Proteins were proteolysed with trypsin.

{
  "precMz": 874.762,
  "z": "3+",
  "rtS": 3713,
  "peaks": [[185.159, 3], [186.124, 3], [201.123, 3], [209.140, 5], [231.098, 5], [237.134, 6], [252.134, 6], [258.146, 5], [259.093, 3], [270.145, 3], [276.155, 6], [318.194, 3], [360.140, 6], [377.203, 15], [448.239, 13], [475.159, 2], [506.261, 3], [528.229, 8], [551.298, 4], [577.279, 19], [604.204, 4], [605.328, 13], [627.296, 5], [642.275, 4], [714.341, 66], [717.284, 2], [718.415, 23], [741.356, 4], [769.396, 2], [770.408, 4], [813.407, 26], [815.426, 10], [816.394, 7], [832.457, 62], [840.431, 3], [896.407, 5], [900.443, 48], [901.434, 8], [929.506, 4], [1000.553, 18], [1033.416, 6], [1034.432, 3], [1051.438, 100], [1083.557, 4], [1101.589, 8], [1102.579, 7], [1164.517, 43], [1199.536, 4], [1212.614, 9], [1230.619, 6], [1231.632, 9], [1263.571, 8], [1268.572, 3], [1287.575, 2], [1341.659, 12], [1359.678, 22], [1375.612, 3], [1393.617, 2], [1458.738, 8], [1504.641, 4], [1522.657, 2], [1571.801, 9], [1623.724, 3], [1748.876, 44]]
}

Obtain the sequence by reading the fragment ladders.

The precursor sits at m/z 874.762 with charge 3+, so the neutral mass is 2621.264 Da.

Reading the y ions from the C-terminus, with water plus a proton (19.018) as the start:
y2 276.155: +257.137 = perhaps E + K, or R + T (order unknown)
y3 377.203: +101.048 = T
y4 448.239: +71.036 = A
y5 577.279: +129.040 = E
y6 714.341: +137.062 = H
y7 813.407: +99.066 = V
y8 900.443: +87.036 = S
y9 1051.438: +150.995 = C(+47.98)
y10 1164.517: +113.079 = L/I
y11 1263.571: +99.054 = V
Step from the final y ion to the whole peptide (MH+): 1358.70 = a gap, left open

b ions read from the N-terminal end; the starting point is a proton (1.007):
b 506.261: +505.254 = a gap, left open
b 605.328: +99.067 = V
b 718.415: +113.087 = L/I
b 832.457: +114.042 = N
b 929.506: +97.049 = P
b 1000.553: +71.047 = A
b 1101.589: +101.036 = T
b 1230.619: +129.030 = E
b 1359.678: +129.059 = E
b 1458.738: +99.060 = V

These singly charged ions give only part of the sequence: <505.254>VLNPATEEVLC(triox)SVHEAT<257.137>. Any L could be I.

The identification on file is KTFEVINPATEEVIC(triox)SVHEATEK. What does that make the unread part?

505.254 Da is KTFE, whose residues add up to 505.254.
257.137 Da is EK, whose residues add up to 257.138.
The whole peptide comes to 2621.253 Da, against 2621.264 measured.

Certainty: 90%
Annotated peaks: 209.140 int(VH-CO), 231.098 int(TE), 237.134 int(VH), 252.134 int(PAT-H2O), 258.146 y2-H2O+, 259.093 int(EE), 270.145 int(PAT), 276.155 y2+, 360.140 int(TEE), 377.203 y3+, 448.239 y4+, 475.159 int(C(triox)SVH), 506.261 b4+, 528.229 int(PATEE), 551.298 b10++, 577.279 y5+, 605.328 b5+, 627.296 int(PATEEV), 714.341 y6+, 718.415 b6+, 813.407 y7+, 815.426 b7-NH3+, 832.457 b7+, 900.443 y8+, 929.506 b8+, 1000.553 b9+, 1033.416 y9-H2O+, 1051.438 y9+, 1101.589 b10+, 1164.517 y10+, 1212.614 b11-H2O+, 1230.619 b11+, 1231.632 b11+ isotope, 1263.571 y11+, 1341.659 b12-H2O+, 1359.678 b12+, 1375.612 y12-NH3+, 1458.738 b13+, 1504.641 y13-NH3+